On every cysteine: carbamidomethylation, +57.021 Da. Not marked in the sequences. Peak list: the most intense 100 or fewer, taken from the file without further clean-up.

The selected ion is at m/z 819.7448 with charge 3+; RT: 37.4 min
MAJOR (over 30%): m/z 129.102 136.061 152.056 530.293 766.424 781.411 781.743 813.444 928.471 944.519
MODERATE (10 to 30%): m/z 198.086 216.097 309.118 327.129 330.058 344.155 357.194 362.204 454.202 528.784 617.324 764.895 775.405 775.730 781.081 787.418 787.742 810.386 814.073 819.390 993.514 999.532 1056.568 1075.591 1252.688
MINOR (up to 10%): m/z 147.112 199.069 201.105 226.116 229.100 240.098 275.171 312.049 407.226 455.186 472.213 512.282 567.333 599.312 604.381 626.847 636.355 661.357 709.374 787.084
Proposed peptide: QSQQPMKPIS[+79.9663]PVKDPVSPASQK, almost certain, 99%
Modified residues: phosphorylation on S10
Backbone bonds with an ion: 12 of 21
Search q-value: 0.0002
Protein match: TP53-binding protein 1 (TP53BP1, Q12888)
Residues: 1085-1106
Protein's organism: Homo sapiens
Observed mass: 2456.213 Da
Stretches of unproven order: Q1-S2, P5-S10, P11-V12, P15-V16, P18-A19
What each peak is: [(129.10, "y1-H2O"), (147.11, "y1"), (198.09, "b2-H2O"), (199.07, "b2-NH3"), (201.11, "internal PM-CO"), (216.10, "b2"), (226.12, "internal QP"), (229.10, "internal PM"), (275.17, "y2"), (327.13, "b3-NH3"), (344.16, "b3"), (357.19, "internal PMK"), (362.20, "y3"), (407.23, "y8(2+)"), (454.20, "b4-H2O"), (455.19, "b4-NH3"), (472.21, "b4"), (512.28, "y5-H2O"), (528.78, "y10(2+)"), (530.29, "y5"), (567.33, "internal PMKPI"), (599.31, "y6-H2O"), (617.32, "y6"), (626.85, "y12(2+)"), (661.36, "y13-H3PO4(2+)"), (766.42, "y15-H3PO4(2+)"), (787.08, "parent-H3PO4(3+)"), (787.42, "parent-H3PO4(3+)+i"), (810.39, "b7-H2O"), (813.44, "y8"), (814.07, "parent-NH3(3+)"), (928.47, "y9"), (944.52, "y18-H3PO4(2+)"), (993.51, "y18(2+)"), (999.53, "b19-H3PO4(2+)"), (1056.57, "y10"), (1252.69, "y12")]

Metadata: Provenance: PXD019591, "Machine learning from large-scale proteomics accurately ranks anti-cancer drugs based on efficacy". This sample is of Homo sapiens origin. Sample details: material: cancer cell line. Protease for the digest: trypsin. Instrument: Q Exactive Plus.